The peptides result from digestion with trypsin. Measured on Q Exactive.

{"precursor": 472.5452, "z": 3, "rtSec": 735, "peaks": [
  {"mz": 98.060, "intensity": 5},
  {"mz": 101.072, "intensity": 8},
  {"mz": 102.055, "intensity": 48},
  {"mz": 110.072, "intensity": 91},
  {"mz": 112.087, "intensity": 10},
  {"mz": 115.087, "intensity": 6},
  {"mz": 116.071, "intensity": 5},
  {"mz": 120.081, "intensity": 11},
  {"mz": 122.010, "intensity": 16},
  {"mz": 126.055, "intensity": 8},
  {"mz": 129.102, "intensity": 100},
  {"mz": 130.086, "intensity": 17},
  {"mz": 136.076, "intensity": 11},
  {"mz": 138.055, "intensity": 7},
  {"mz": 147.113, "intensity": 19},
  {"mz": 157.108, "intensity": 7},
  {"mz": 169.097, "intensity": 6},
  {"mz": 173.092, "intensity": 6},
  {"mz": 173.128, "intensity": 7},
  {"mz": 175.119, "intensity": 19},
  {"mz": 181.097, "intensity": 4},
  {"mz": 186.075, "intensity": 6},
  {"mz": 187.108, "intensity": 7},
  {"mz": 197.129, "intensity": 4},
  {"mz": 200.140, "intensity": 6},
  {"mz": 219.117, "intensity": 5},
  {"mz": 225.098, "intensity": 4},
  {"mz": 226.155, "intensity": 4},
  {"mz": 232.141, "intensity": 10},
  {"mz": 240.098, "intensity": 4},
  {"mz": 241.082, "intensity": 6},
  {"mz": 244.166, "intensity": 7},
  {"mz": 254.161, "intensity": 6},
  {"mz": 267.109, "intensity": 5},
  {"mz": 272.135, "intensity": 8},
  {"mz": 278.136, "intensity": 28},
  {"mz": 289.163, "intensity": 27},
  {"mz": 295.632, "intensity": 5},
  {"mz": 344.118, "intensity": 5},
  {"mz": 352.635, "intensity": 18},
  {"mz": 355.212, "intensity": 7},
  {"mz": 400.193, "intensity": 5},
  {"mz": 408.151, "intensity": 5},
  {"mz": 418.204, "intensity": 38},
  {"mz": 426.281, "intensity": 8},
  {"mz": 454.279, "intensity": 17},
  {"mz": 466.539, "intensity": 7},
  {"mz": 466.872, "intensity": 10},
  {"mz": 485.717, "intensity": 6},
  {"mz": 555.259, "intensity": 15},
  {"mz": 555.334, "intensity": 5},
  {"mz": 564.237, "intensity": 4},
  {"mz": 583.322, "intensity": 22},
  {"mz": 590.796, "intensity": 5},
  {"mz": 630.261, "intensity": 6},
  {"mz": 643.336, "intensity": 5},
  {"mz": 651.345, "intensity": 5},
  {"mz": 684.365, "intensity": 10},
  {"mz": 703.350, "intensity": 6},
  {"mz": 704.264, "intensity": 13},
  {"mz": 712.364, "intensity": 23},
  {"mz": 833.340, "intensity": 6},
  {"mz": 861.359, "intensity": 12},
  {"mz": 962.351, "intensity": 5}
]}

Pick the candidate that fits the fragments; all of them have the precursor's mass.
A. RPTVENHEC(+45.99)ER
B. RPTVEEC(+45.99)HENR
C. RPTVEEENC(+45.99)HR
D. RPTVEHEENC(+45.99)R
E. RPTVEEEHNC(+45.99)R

B fits best. Matches (b and y ions) = 7 for A, 16 for B, 10 for C, 7 for D and 10 for E.

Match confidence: 99%
Interpreted peaks:
102.055 immonium E
110.072 immonium H
112.087 immonium R-NH3
157.108 y1-H2O+
175.119 y1+
254.161 b2+
267.109 HE internal
272.135 y2-NH3+
278.136 y4++
289.163 y2+
344.118 y5-NH3++
352.635 y5++
355.212 b3+
400.193 y3-H2O+
408.151 y6-H2O++
418.204 y3+
426.281 a4+
454.279 b4+
466.539 p-H2O+++
466.872 p-NH3+++
555.259 y4+
564.237 b9++
583.322 b5+
630.261 y10++
684.365 a6+
704.264 y5+
712.364 b6+
861.359 b7+
962.351 y7+